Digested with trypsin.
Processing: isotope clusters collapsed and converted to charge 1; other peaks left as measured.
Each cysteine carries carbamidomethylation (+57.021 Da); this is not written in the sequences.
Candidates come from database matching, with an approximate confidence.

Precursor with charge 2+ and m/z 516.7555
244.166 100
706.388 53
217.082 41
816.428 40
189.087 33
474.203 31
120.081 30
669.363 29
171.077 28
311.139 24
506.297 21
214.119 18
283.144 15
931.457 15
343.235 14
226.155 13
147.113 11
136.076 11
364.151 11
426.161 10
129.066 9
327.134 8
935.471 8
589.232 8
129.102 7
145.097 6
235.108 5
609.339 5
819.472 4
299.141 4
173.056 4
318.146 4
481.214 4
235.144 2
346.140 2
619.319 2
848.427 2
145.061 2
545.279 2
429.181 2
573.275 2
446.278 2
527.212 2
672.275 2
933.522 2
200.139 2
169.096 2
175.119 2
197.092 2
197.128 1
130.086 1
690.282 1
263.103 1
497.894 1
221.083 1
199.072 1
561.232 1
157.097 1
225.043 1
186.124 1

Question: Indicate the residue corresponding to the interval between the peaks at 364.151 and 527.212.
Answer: They sit 163.061 apart, and that matches tyrosine (Y) (residue mass 163.063).

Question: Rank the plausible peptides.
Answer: {"TDFYYVPK": 0.99}

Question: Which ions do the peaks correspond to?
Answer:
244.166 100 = y2
706.388 53 = ?
217.082 41 = b2
816.428 40 = y6
189.087 33 = a2
474.203 31 = int FYY
120.081 30 = imm F
669.363 29 = y5
171.077 28 = ?
311.139 24 = int FY
506.297 21 = y4
214.119 18 = ?
283.144 15 = int FY-CO
931.457 15 = y7
343.235 14 = y3
226.155 13 = y2-H2O
147.113 11 = y1
136.076 11 = imm Y
364.151 11 = b3
426.161 10 = ?
129.066 9 = ?
327.134 8 = int YY
935.471 8 = ?
589.232 8 = int DFYY
129.102 7 = y1-H2O
145.097 6 = ?
235.108 5 = int DF-CO
609.339 5 = ?
819.472 4 = ?
299.141 4 = int YY-CO
173.056 4 = ?
318.146 4 = ?
481.214 4 = ?
235.144 2 = ?
346.140 2 = b3-H2O
619.319 2 = ?
848.427 2 = ?
145.061 2 = ?
545.279 2 = ?
429.181 2 = ?
573.275 2 = int FYYV
446.278 2 = ?
527.212 2 = b4
672.275 2 = ?
933.522 2 = ?
200.139 2 = ?
169.096 2 = ?
175.119 2 = ?
197.092 2 = ?
197.128 1 = int VP
130.086 1 = y1-NH3
690.282 1 = b5
263.103 1 = int DF
497.894 1 = ?
221.083 1 = ?
199.072 1 = b2-H2O
561.232 1 = ?
157.097 1 = ?
225.043 1 = ?
186.124 1 = ?